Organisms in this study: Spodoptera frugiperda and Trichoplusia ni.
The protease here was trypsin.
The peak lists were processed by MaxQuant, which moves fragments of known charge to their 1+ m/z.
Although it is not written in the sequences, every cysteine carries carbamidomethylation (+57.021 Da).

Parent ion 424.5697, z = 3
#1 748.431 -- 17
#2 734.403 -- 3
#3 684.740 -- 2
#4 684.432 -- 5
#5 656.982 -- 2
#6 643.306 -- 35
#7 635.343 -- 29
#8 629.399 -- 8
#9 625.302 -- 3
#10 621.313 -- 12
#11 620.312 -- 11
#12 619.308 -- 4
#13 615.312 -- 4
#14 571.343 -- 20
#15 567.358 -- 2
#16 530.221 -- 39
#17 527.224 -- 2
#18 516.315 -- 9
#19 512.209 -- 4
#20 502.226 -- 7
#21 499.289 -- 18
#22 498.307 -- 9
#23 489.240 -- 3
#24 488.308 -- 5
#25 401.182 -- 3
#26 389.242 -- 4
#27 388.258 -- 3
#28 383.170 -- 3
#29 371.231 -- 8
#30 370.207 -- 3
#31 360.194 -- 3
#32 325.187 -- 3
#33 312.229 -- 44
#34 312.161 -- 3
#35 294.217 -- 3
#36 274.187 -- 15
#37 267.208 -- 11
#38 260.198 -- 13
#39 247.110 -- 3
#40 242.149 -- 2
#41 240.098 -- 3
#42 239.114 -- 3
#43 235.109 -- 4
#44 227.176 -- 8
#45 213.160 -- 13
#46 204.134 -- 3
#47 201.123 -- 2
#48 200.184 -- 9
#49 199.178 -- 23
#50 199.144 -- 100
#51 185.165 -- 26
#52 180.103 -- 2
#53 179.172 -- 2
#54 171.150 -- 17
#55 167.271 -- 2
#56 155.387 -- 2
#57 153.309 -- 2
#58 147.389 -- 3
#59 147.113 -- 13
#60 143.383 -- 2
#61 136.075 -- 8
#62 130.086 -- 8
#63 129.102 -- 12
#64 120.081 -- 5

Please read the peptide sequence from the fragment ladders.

At charge 3+, a precursor m/z of 424.5697 gives a neutral mass of 1270.687 Da.

y ions read from the C-terminal end; the starting point is water plus a proton (19.018):
y1 147.113: +128.095 = K
y2 260.198: +113.085 = L/I
y3 388.258: +128.060 = Q
y4 516.315: +128.057 = Q
y5 629.399: +113.084 = L/I
Spacing between the final y ion and MH+: 642.30 = a gap, left open

The b ladder begins at 1.007 (a proton) and is read from the N-terminus:
b 401.182: +400.175 = a gap, left open
b 530.221: +129.039 = E
b 643.306: +113.085 = L/I

The steps fix (400.175 Da)ELLQQLK, where a mass stands for residues that they leave open. L = Leu or Ile.

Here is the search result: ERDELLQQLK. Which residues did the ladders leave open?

400.175 = ERD (calculated 400.171)
Calculated mass 1270.688 Da; observed 1270.687 Da.

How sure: almost certain
Assignments: 129.102: y1-H2O, 130.086: y1-NH3, 147.113: y1, 260.198: y2, 370.207: int(LQQ), 371.231: y3-NH3, 383.170: b3-H2O, 388.258: y3, 401.182: b3, 498.307: y4-H2O, 499.289: y4-NH3, 502.226: a4, 512.209: b4-H2O, 516.315: y4, 530.221: b4, 615.312: a5, 625.302: b5-H2O, 629.399: y5, 643.306: b5